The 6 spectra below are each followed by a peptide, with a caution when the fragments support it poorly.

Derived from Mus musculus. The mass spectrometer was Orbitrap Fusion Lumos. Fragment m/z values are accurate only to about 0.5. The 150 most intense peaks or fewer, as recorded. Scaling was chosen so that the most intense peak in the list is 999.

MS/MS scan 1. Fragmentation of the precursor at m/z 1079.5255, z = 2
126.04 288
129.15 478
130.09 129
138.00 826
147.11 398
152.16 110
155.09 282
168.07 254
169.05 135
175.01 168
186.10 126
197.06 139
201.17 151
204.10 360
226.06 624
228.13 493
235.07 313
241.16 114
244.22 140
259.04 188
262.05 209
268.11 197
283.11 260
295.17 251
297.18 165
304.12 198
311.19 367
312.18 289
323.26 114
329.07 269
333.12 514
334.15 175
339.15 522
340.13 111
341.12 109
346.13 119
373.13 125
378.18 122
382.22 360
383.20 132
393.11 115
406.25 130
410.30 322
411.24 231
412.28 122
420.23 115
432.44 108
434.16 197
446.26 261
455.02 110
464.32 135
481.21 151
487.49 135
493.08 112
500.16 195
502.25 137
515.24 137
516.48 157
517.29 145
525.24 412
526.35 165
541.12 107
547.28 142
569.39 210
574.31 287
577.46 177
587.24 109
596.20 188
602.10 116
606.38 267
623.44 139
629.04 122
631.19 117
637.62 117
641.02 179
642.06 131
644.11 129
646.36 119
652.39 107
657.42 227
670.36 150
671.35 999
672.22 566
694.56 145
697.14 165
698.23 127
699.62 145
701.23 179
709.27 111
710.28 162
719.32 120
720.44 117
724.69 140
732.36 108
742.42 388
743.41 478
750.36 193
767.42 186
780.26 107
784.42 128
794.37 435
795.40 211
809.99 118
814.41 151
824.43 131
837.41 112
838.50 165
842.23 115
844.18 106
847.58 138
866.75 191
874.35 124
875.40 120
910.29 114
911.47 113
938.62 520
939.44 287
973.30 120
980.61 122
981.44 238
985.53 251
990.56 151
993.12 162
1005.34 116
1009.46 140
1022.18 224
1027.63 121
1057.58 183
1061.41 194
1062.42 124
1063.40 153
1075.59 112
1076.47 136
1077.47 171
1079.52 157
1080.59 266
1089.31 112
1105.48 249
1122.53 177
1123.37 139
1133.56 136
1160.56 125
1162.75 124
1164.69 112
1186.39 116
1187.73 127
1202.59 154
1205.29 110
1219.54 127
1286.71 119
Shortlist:
- VQTPQS(ph)PHQHPVAPGAIADK, 85%
- VQT(ph)PQSPHQHPVAPGAIADK, 10%
The peaks do not settle the modification site.
Elemental formula: C91H145N28O31P | Share of listed intensity explained: 24% | Protein match: IQ motif and SEC7 domain-containing protein 3 (Iqsec3, Q3TES0) | Protein positions: 127-146
Identified fragments (top candidate):
  129.15 y1-H2O
  147.11 y1
  228.13 b2
  262.05 y2
  311.19 b3-H2O
  333.12 y3
  446.26 y4
  517.29 y5
  574.31 y6
  671.35 y7
  672.22 y7 M+1
  742.42 y8
  824.43 y9-NH3
  938.62 y10
  939.44 y10 M+1
  985.53 b9-H3PO4
  1057.58 y11-H2O
  1075.59 y11
  1122.53 b10-H3PO4
  1123.37 b10-H3PO4 M+1
  1219.54 b11-H3PO4

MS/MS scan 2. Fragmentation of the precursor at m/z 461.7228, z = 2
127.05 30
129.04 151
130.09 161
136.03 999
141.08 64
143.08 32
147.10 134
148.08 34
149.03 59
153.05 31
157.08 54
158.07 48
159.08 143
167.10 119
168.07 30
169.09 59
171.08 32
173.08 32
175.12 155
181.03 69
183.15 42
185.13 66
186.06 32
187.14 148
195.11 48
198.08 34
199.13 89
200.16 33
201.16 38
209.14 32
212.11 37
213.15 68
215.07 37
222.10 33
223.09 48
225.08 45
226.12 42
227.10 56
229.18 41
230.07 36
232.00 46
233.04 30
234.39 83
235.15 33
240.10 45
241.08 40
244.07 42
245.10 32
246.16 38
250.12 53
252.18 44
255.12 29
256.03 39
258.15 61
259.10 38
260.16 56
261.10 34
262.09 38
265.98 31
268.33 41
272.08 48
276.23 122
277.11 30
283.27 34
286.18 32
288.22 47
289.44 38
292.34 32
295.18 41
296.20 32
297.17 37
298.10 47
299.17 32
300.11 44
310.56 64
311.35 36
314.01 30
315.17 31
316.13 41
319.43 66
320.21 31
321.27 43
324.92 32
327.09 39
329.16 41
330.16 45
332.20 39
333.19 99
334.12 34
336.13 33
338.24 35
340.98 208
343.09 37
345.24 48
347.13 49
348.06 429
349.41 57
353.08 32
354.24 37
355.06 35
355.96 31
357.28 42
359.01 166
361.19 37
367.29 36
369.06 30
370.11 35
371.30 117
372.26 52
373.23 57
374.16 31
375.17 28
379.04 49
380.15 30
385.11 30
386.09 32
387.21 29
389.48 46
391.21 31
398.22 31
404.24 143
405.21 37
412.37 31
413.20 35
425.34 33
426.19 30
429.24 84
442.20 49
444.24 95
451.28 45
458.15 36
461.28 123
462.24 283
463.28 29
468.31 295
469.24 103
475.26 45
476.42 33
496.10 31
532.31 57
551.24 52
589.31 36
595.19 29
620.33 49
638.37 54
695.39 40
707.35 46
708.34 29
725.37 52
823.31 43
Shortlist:
- VSST(ph)PPVR, 70%
- VSS(ph)TPPVR, 20%
The peaks do not settle the modification site.
Protein match: Pecanex-like protein 3 (Pcnx3, Q8VI59) | Protein positions: 126-133
Identified fragments (top candidate):
  159.08 a2
  175.12 y1
  187.14 b2
  357.28 b4-H3PO4
  371.30 y3
  468.31 y4
  469.24 y4 M+1
  638.37 y6-H3PO4
  725.37 y7-H3PO4

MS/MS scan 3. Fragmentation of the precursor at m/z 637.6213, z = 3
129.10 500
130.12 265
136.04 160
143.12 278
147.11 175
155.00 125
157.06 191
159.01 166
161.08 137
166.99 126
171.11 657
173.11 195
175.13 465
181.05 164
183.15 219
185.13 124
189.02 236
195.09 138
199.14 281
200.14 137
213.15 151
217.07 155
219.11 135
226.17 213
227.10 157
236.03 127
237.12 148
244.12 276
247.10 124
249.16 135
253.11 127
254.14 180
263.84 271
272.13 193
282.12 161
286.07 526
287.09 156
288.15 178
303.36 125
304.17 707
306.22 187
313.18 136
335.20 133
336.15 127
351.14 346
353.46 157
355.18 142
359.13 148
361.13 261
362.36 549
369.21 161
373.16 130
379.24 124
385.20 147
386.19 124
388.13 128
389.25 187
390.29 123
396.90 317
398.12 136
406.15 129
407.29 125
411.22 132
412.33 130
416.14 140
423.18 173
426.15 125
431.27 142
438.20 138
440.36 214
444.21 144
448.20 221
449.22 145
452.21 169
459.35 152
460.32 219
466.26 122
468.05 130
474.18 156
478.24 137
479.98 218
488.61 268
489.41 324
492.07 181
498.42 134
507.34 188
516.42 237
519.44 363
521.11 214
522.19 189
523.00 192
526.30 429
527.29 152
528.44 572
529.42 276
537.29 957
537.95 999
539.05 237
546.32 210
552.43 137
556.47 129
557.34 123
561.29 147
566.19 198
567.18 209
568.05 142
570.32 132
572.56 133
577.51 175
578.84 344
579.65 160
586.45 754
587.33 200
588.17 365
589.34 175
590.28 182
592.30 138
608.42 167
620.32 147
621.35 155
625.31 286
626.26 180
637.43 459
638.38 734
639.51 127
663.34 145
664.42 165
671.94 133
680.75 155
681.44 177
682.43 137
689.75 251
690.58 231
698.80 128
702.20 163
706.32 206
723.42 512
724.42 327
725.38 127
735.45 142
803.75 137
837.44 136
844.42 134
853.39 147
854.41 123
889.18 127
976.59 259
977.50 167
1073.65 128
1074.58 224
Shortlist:
- STDMGFTPPSS(ph)PPTRPR, 90%
- STDMGFTPPS(ph)SPPTRPR, 10%
The peaks do not settle the modification site.
Elemental formula: C78H124N23O29PS | Share of listed intensity explained: 20% | Protein match: Kinesin-like protein KIF21B (Kif21b, Q9QXL1) | Protein positions: 1233-1249
Identified fragments (top candidate):
  171.11 b2-H2O
  175.13 y1
  189.02 b2
  272.13 y2
  286.07 b3-H2O
  304.17 b3
  362.36 y6++
  489.41 y8++
  492.07 b5
  537.95 y9++
  586.45 y10++
  723.42 y6
  837.44 b8
  1074.58 y9

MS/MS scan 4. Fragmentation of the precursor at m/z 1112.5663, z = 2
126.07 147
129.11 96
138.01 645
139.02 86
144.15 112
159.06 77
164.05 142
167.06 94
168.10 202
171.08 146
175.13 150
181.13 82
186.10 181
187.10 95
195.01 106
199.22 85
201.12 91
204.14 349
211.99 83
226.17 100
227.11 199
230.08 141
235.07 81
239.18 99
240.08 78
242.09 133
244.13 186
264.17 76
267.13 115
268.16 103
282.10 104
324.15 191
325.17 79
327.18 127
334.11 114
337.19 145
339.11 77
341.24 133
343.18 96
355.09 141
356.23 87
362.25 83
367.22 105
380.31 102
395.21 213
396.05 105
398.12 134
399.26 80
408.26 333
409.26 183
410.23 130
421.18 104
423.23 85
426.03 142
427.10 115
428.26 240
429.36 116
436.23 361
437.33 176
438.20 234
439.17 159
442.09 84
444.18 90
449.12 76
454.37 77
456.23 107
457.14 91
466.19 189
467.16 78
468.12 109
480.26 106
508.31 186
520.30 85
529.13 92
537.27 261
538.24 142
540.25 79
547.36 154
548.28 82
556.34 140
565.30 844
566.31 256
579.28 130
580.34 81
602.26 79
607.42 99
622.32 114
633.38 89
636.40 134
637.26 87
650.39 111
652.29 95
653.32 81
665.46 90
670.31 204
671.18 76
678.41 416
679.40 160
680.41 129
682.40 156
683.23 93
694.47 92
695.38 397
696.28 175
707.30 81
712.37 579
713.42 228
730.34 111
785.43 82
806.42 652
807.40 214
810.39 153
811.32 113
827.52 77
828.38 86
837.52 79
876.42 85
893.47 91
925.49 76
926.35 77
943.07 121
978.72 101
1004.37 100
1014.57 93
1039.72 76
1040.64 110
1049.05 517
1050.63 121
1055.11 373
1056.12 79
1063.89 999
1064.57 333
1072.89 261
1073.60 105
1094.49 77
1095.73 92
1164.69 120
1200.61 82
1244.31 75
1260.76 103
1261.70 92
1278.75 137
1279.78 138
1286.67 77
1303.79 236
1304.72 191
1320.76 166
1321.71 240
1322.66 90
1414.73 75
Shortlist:
- VAAGHELQPLAIVDQRPSS(ph)R, 75%
- VAAGHELQPLAIVDQRPS(ph)SR, 25%
The peaks do not settle the modification site.
Protein match: Gap junction alpha-1 protein (Gja1, P23242) | Protein positions: 347-366
Identified fragments (top candidate):
  171.08 b2
  175.13 y1
  242.09 b3
  244.13 y2-H3PO4
  324.15 y2-H2O
  408.26 a5
  428.26 y4-H3PO4
  436.23 b5
  537.27 a6
  547.36 b6-H2O
  565.30 b6
  566.31 b6 M+1
  650.39 a7
  678.41 b7
  679.40 b7 M+1
  682.40 y5
  712.37 y6-H3PO4
  713.42 y6-H3PO4 M+1
  806.42 b8
  807.40 b8 M+1
  810.39 y6
  827.52 y7-H3PO4
  925.49 y7
  1039.72 y9-H3PO4
  1063.89 precursor-H3PO4++
  1200.61 b12
  1320.76 y12-H3PO4
  1321.71 y11
  1322.66 y11 M+1
  1414.73 b14

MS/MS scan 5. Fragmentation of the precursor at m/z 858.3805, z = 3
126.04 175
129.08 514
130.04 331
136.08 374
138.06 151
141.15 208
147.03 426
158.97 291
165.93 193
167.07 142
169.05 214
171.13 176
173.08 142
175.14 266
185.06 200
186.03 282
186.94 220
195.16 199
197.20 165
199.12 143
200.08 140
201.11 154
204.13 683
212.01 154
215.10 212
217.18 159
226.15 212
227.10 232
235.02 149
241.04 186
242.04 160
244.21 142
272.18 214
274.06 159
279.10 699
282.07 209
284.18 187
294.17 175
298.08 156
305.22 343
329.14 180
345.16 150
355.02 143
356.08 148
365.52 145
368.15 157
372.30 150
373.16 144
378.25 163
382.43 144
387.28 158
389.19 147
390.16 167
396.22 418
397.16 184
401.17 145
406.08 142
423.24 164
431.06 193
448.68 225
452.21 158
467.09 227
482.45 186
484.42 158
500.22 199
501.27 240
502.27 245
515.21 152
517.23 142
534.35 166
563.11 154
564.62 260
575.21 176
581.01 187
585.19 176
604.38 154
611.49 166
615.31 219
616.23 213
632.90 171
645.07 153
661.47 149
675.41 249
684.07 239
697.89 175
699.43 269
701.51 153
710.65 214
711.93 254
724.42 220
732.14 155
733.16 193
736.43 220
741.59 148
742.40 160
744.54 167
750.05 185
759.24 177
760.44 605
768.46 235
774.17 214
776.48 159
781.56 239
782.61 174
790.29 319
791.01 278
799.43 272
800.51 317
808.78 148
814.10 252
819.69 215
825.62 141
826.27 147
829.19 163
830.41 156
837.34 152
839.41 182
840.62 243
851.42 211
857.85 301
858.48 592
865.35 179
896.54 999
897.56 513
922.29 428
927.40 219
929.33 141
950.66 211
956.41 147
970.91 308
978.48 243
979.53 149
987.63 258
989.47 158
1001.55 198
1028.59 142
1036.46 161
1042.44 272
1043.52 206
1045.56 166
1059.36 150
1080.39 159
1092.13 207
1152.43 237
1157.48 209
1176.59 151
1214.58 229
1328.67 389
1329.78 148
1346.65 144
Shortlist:
- DGS(ph)TRLSLDDDGNHNPPSNPVTGK, 50%
- DGSTRLS(ph)LDDDGNHNPPSNPVTGK, 35%
- DGST(ph)RLSLDDDGNHNPPSNPVTGK, 15%
The peaks do not settle the modification site.
Protein match: Bridge-like lipid transfer protein family member 3B (Bltp3b, A2RSJ4) | Protein positions: 1014-1037
Identified fragments (top candidate):
  129.08 y1-H2O
  147.03 y1
  173.08 b2
  204.13 y2
  305.22 y3
  501.27 y5
  615.31 y6
  790.29 b15-H3PO4++
  799.43 y8
  896.54 y9
  897.56 y9 M+1
  970.91 b18-H2O++
  1042.44 b10-H3PO4
  1043.52 b10-H3PO4 M+1
  1157.48 b11-H3PO4

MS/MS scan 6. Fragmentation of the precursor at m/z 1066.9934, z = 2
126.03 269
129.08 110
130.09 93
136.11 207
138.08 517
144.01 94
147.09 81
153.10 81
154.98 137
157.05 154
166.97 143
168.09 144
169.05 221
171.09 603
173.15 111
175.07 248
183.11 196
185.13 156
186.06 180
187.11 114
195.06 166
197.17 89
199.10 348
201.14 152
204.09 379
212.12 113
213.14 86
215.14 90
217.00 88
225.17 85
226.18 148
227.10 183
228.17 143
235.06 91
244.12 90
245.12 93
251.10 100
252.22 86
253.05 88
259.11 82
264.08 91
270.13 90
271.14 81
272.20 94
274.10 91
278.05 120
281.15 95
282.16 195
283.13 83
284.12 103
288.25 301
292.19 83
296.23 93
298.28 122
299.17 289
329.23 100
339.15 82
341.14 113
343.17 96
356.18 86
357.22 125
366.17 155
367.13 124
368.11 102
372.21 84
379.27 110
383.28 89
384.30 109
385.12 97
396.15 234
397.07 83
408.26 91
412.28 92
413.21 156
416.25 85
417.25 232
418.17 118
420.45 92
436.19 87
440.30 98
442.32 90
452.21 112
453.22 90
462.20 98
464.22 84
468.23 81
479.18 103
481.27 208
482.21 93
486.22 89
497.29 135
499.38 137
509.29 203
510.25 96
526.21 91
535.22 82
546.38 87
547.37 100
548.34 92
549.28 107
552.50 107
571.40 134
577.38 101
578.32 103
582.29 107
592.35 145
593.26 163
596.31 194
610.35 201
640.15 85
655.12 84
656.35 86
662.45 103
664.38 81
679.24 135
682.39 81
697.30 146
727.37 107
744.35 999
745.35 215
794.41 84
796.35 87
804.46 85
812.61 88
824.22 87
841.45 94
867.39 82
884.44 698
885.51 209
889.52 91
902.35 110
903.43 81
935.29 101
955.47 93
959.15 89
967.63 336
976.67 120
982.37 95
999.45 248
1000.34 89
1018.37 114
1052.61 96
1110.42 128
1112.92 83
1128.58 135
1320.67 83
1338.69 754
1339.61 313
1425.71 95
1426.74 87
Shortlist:
- TPPSNLSPIEDAS(ph)PTEELR, 99%
Elemental formula: C87H142N23O37P | Share of listed intensity explained: 35%
Identified fragments:
  171.09 a2
  175.07 y1
  199.10 b2
  288.25 y2
  296.23 b3
  383.28 b4
  417.25 y3
  479.18 b5-H2O
  497.29 b5
  546.38 y4
  582.29 a6
  592.35 b6-H2O
  593.26 b6-NH3
  610.35 b6
  697.30 b7
  727.37 y6-NH3
  744.35 y6
  745.35 y6 M+1
  794.41 b8
  884.44 y8-H3PO4
  885.51 y8-H3PO4 M+1
  889.52 b9-H2O
  967.63 y18-H3PO4++
  982.37 y8
  999.45 y9-H3PO4
  1000.34 y9-H3PO4 M+1
  1128.58 y10-H3PO4
  1338.69 y12-H3PO4
  1339.61 y11
  1425.71 y13-H3PO4
  1426.74 y13-H3PO4 M+1